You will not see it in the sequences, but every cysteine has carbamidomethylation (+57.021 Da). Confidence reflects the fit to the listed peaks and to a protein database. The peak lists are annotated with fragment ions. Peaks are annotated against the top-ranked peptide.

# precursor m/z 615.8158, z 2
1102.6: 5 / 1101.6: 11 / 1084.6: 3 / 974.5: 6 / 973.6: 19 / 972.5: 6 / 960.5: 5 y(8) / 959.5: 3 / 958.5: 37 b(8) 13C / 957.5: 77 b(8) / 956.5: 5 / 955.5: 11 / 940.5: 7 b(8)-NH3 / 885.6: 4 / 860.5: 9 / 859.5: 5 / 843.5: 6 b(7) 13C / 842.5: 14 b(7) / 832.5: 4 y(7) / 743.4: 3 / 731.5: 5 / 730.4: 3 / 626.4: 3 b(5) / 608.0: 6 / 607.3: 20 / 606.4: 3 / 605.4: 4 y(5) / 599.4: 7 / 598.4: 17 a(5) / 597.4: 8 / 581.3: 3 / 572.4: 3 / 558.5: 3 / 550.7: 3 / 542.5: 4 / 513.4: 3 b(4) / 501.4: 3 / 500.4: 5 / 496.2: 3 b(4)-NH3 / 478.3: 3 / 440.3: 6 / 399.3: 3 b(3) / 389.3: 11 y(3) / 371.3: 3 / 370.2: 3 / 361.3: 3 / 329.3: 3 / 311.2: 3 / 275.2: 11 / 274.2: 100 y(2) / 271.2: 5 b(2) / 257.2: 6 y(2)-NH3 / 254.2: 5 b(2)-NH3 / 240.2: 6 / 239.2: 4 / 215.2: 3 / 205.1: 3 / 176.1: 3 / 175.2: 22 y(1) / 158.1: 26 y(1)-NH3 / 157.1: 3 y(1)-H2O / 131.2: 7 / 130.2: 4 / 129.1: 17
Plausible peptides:
  NRQNITDDVR	99%
Formula: C48H83N19O19 | Theoretical neutral mass: 1229.6113 Da | Bond coverage: 7 of 9 | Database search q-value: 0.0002 | From protein: Mitochondrial intermediate peptidase, putative (Tb10.6k15.0490, Q389Z4) | Residues: 285-294 | Species: Trypanosoma brucei | Order not shown by the fragments: N1-R2, T6-D7

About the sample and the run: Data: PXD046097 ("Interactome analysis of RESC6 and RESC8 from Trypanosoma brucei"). The sample is from Trypanosoma brucei. Biotin labelling (100 µM, 20 min), mitochondrial isolation, streptavidin bead pulldown, SDS-aided on-bead precipitation and trypsin digestion; nano-LC on a 65 cm CSH C18 column, Orbitrap Fusion Lumos, DDA with HCD and ion trap MS2. Sample conditions: strain: procyclic form 29-13; material: mitochondrial extract; extract: streptavidin pulldown of biotinylated proteins; genotype: RESC6-TurboID, RESC14 RNAi. The protease here was trypsin. Fragmentation: HCD; instrument: Orbitrap Fusion Lumos. The fragment scans are low resolution (about ±0.5 m/z).